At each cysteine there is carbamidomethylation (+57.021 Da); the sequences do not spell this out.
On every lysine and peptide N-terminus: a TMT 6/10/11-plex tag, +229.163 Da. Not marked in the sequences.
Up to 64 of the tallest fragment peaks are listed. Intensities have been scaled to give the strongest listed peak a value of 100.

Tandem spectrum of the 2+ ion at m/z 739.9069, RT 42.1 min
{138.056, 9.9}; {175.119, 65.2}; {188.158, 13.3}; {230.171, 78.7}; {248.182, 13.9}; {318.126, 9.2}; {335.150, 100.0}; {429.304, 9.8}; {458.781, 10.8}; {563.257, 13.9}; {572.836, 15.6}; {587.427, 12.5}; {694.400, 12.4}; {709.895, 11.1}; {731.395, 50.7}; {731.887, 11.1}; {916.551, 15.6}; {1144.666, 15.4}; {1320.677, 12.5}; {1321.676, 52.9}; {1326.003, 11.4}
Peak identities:
- 175.119: y1 +R
- 335.150: y2 +C
- 563.257: y4 +VE
- 587.427: b1 +K
- 916.551: b4 +AEE
- 458.781: b4++
- 1144.666: b6 +VE
- 572.836: b6++
- 318.126: y2-NH3
- 731.395: precursor-NH3++
- 230.171: whole tag
Assignment: KAEEVECR
Match probability: 0.95
Other possibilities: n/a
Modified residues: only the fixed ones
Molecular formula: C56[13C]8H109N15[15N]2O20S
Calculated monoisotopic mass: 1477.7965 Da
Explained intensity: 71%
Bond coverage: 4 of 7
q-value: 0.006

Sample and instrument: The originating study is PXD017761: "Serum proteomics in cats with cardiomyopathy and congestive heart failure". The sample was prepared from Felis catus. The proteins were cleaved with trypsin. Run on Q Exactive.